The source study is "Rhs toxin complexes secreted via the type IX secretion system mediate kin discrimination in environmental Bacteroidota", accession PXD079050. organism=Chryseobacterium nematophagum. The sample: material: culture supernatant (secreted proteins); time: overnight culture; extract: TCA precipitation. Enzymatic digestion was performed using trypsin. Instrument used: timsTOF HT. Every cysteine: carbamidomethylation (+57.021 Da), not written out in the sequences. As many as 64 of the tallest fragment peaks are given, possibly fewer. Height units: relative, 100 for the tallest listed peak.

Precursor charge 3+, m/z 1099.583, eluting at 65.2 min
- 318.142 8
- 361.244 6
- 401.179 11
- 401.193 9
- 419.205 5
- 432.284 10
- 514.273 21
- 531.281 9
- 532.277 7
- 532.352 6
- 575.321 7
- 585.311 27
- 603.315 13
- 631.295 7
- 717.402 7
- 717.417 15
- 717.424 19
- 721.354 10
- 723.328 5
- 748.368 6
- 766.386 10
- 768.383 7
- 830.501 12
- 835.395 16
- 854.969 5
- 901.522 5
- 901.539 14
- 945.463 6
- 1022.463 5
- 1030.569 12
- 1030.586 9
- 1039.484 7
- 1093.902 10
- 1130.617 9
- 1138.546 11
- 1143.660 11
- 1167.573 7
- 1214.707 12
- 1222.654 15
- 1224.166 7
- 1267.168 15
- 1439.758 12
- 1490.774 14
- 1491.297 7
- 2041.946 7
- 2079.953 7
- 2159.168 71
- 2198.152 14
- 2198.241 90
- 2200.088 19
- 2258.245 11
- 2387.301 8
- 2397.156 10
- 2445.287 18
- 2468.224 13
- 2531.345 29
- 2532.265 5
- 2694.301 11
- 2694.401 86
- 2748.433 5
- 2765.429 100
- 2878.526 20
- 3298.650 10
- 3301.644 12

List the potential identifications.
SMVTIAYSGEVPYNEKEALALEALGEVATIK - 0.99

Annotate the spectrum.
y3 +TIK = 361.244 | y4 +A = 432.284 | y7 +GEV = 717.417 | y8 +L = 830.501 | y9 +A = 901.539 | y10 +E = 1030.586 | y11 +L = 1143.660 | y12 +A = 1214.707 | y20 = 2159.168 | y21 +V = 2258.245 | y22 +E = 2387.301 | y23(2+) +G = 1222.654 | y24 +S = 2531.345 | y25 +Y = 2694.401 | y26 +A = 2765.429 | y27 +I = 2878.526 | y27(2+) = 1439.758 | b5 = 532.277 | b6 +A = 603.315 | b7 +Y = 766.386 | b10 +SGE = 1039.484 | b11 +V = 1138.546 | y26-NH3 = 2748.433 | b4-H2O = 401.179 | b5-H2O = 514.273 | b6-H2O = 585.311 | b7-H2O = 748.368 | b8-H2O = 835.395 | a6 = 575.321 | parent-NH3(3+) = 1093.902

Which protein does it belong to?
Insulinase family protein (D1632_06190, A0A3M7L9I9), residues 760 to 790; it is shared, with other genes numbering 1.

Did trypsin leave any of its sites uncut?
Missed cleavage count: 1; located after K16.